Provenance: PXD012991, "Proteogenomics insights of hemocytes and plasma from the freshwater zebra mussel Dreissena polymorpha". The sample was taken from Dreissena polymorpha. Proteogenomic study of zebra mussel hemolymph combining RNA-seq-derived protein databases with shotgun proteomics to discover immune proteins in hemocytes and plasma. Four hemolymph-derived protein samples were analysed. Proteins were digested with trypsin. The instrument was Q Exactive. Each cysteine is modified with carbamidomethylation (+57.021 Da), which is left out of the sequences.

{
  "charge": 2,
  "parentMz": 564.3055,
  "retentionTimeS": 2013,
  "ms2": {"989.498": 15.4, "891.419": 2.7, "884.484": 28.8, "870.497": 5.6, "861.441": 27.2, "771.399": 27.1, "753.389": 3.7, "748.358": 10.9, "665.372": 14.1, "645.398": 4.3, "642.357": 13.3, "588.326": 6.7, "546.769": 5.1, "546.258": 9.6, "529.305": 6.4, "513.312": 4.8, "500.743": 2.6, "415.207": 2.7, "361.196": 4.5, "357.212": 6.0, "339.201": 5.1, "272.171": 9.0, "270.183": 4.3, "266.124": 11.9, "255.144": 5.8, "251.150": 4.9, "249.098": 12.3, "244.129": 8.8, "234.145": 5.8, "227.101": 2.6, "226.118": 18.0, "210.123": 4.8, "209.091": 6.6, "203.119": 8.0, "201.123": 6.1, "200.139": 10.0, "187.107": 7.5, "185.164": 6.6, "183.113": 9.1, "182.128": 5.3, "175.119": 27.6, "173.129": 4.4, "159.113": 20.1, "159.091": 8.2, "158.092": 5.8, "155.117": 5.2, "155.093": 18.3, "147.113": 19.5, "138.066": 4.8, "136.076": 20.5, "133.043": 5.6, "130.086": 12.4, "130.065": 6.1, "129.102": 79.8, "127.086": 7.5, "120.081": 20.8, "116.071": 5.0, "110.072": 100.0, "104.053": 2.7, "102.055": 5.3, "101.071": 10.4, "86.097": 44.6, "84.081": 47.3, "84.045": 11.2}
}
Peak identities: 84.081 (imm. K-NH3); 86.097 (imm. L/I); 884.484 (y(7)); 175.119 (y(1)); 771.399 (y(6)); 226.118 (b(2)-H2O); 642.357 (y(5)); 84.045 (imm. E-H2O); 101.071 (imm. Q); 272.171 (y(2)); 244.129 (b(2)); 357.212 (b(3)); 158.092 (y(1)-NH3); 255.144 (y(2)-NH3); 102.055 (imm. E); 339.201 (b(3)-H2O); 513.312 (y(4)); 753.389 (y(6)-H2O); 227.101 (b(2)-NH3)
Peptide candidates: {"DKLEEQLPR": "99%"}
Modifications: none
Elemental formula: C48H82N14O17
Calculated mass: 1126.5982 Da
Intensity explained: 34%
Backbone bonds with an ion: 6 of 8
From protein: Maestro heat-like repeat-containing protein family member 1 (DPMN_177843, A0A9D4IM11)
Location: 267-275
Species: Dreissena polymorpha
Measured neutral mass: 1126.596 Da
Order not shown by the fragments: D1-K2, Q6-L7